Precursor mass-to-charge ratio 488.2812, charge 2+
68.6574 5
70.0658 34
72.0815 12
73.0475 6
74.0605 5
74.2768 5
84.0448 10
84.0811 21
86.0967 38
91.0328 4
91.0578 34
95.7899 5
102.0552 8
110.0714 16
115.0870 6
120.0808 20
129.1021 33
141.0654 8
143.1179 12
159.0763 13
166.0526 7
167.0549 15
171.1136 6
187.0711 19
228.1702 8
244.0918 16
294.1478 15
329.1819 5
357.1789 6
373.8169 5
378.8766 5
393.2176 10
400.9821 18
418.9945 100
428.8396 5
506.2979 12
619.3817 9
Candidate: GEGLIIVKM[Oxidation] (confidence 0.99)
Mods: oxidation on M9; Molecular formula: C43H78N10O13S; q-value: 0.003; Species: Homo sapiens; Stretches of unproven order: G1-E2
Fragment annotation: immonium V (72.08); immonium E-H2O (84.04); immonium K-NH3 (84.08); immonium L/I (86.10); immonium E (102.06); a2+ (159.08); y1+ (166.05); b2+ (187.07); b3+ (244.09); y2+ (294.15); a4+ (329.18); b4+ (357.18); y3+ (393.22); y4+ (506.30); y5+ (619.38)

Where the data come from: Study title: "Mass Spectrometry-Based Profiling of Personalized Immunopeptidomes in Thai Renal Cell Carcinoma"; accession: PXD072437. The sample analysed here came from Homo sapiens. Protease digestion: not performed. Measured on Q Exactive HF.